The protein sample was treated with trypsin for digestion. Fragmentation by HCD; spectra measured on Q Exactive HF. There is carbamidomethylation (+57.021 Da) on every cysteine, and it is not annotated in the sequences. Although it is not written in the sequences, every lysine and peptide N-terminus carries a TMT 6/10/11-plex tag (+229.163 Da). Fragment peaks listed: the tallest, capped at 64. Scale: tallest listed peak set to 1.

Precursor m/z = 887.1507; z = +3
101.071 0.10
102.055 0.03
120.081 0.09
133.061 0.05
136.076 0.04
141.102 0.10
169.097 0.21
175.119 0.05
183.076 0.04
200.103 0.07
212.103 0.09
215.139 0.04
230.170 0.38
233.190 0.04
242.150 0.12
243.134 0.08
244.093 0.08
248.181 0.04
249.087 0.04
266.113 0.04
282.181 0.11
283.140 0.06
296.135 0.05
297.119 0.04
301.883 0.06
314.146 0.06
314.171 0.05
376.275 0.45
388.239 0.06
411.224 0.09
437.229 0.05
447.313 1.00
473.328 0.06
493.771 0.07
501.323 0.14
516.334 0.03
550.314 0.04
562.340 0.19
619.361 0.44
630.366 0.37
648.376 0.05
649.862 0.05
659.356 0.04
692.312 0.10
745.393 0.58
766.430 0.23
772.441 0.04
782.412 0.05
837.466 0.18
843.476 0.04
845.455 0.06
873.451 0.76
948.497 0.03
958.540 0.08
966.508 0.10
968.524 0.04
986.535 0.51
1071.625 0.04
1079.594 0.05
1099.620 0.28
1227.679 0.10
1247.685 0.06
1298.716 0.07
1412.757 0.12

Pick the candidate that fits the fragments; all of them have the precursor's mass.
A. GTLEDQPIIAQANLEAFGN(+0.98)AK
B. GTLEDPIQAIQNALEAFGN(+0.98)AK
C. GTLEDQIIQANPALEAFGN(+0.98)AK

Choice C (GTLEDQIIQANPALEAFGN(+0.98)AK). Matching the b and y ions to the spectrum gives 13 for A, 12 for B and 19 for C.

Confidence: 0.99
Fragment assignments:
y2	447.313
b6	873.451
b5	745.393
b7	986.535
y1	376.275
y4	619.361
tag ion	230.170
b4	630.366
b8	1099.620
y5	766.430
internal PA	169.097
y3	562.340
y6	837.466
b3	501.323
internal QI	242.150
b11	1412.757
internal PAL	282.181
Q immonium	101.071
b9	1227.679
internal PA-CO	141.102
y7	966.508
F immonium	120.081
internal PALE	411.224
internal NP	212.103
internal LE	243.134
a7	958.540
internal DQ	244.093
b10	1298.716
internal QA	200.103
y10	1247.685
internal QAN	314.146
a3	473.328
b2	388.239
a6	845.455
internal ANP	283.140
y8	1079.594
internal ALE	314.171
a8	1071.625
b7-H2O	968.524
internal TL	215.139
E immonium	102.055
y7-H2O	948.497